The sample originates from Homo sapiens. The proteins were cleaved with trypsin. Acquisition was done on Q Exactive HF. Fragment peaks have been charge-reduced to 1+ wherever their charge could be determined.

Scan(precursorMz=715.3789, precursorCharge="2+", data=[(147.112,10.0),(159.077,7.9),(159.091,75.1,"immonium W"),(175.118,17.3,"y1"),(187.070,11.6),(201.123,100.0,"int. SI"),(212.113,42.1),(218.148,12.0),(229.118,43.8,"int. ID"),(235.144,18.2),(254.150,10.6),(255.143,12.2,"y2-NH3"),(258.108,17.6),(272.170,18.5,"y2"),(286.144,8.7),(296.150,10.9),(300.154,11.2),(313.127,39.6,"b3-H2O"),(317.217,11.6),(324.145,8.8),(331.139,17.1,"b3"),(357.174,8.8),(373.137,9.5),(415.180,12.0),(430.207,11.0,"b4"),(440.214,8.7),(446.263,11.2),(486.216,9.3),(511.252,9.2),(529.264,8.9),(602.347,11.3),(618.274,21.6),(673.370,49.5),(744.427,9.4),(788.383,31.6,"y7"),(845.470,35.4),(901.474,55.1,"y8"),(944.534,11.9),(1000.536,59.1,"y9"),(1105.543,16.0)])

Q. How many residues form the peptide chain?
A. It contains 13 residues.

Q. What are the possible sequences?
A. GSWVVIDSSINPR 90%

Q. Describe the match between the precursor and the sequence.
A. Using the theoretical m/z of 715.3753, one obtains an error of +5.0 ppm.

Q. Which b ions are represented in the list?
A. b3 and b4.

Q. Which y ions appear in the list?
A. y1, y2, y7, y8 and y9.

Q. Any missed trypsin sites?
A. No missed sites.